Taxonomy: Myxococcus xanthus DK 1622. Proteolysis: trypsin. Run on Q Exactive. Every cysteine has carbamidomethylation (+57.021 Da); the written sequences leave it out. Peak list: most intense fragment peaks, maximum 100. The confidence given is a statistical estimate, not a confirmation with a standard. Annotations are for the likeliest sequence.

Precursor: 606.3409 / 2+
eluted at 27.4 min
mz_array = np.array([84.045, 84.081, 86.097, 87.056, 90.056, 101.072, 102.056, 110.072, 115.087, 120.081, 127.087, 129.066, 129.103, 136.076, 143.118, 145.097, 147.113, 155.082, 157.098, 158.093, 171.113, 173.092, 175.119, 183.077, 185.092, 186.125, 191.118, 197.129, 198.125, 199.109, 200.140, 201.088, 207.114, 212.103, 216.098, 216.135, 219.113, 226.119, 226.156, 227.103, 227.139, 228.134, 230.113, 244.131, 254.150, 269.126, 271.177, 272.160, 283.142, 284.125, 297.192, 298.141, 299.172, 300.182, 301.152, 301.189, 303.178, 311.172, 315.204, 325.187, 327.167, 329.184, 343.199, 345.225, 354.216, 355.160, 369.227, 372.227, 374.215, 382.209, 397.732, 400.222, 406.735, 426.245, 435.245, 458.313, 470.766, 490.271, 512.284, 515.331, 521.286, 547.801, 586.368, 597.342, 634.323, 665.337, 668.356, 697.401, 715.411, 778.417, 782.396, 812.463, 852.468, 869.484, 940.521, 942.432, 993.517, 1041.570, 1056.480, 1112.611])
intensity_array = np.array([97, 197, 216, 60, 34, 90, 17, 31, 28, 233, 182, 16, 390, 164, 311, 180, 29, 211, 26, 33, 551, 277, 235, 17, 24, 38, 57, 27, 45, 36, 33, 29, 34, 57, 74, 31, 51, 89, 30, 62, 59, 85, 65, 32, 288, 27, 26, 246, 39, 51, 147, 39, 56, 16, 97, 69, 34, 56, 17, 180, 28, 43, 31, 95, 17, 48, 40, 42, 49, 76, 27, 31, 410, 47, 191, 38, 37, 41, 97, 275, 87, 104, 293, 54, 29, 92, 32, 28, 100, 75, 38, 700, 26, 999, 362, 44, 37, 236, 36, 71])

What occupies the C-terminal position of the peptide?
Residue: arginine (R).

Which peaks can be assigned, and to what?
imm(E-H2O): 84.045
imm(L/I): 86.097
int AG-CO: 101.072
imm(E): 102.056
int GP-CO: 127.087
int AG: 129.066
a2: 143.118
int AT-CO: 145.097
int GP: 155.082
y1-NH3: 158.093
b2: 171.113
int AT: 173.092
y1: 175.119
int EA-H2O: 183.077
int PE-CO: 199.109
int EA: 201.088
int TAG-H2O: 212.103
int AGP: 226.119
int PE: 227.103
int GLG: 228.134
int TAG: 230.113
int ATA: 244.131
b3-H2O: 254.150
y2-NH3: 271.177
b3: 272.160
int GPE: 284.125
int PEA: 298.141
int AGLG: 299.172
int ATAG: 301.152
a4: 315.204
b4-H2O: 325.187
int TAGP: 327.167
b4: 343.199
y3: 345.225
int AGPE: 355.160
a5: 372.227
b5-H2O: 382.209
y8-H2O(2+): 397.732
b5: 400.222
y8(2+): 406.735
y9-H2O(2+): 426.245
y9(2+): 435.245
y4: 458.313
y10(2+): 470.766
y11-H2O(2+): 512.284
y5: 515.331
y11(2+): 521.286
y12-H2O(2+): 547.801
y6: 586.368
p-H2O(2+): 597.342
y7-H2O: 697.401
y7: 715.411
y8: 812.463
y9: 869.484
y10: 940.521
y11: 1041.570
y12: 1112.611

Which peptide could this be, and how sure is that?
VATAGPEAGLGLR
How sure: 99%

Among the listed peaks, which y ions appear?
y1, y3, y4, y5, y6, y7, y8, y9, y10, y11 and y12.